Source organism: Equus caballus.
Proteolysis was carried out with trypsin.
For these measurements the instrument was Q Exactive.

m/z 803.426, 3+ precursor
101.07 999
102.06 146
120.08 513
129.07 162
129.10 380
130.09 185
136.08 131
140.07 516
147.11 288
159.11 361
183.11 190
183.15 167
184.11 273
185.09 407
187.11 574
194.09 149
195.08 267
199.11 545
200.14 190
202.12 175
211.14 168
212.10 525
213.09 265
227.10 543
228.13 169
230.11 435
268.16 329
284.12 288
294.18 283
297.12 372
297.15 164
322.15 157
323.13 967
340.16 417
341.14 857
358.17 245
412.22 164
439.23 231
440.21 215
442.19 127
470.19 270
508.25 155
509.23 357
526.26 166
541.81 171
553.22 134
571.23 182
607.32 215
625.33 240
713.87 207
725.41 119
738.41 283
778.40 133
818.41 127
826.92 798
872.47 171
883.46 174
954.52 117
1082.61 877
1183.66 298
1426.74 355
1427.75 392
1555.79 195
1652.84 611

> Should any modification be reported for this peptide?
No, none.

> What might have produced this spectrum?
QTQVSVLPEGGETPLFRQFFK
P(correct): 99%

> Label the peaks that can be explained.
{"a1": 101.07, "E immonium": 102.06, "F immonium": 120.08, "y1-H2O": 129.10, "y1-NH3": 130.09, "y1": 147.11, "int VS-CO": 159.11, "int LP-CO": 183.15, "int VS": 187.11, "int TP": 199.11, "int QV-CO": 200.14, "a2": 202.12, "int LP": 211.14, "b2-H2O": 212.10, "b2-NH3": 213.09, "int PE": 227.10, "int QV": 228.13, "b2": 230.11, "int PEG": 284.12, "y2": 294.18, "b3-H2O": 340.16, "b3-NH3": 341.14, "b3": 358.17, "b4-H2O": 439.23, "b4-NH3": 440.21, "int PEGGE": 470.19, "b5-H2O": 526.26, "y8²⁺": 541.81, "int PEGGET": 571.23, "b6-H2O": 625.33, "y12²⁺": 713.87, "y5": 725.41, "b7-H2O": 738.41, "y13²⁺": 778.40, "y14-NH3²⁺": 818.41, "y14²⁺": 826.92, "y6": 872.47, "y15²⁺": 883.46, "y8": 1082.61, "y9": 1183.66, "y12": 1426.74, "y12 13C": 1427.75, "y13": 1555.79, "y14": 1652.84}

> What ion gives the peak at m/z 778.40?
That's y13²⁺ at m/z 778.40, in other words the last 13 residues (EGGETPLFRQFFK), charge 2+.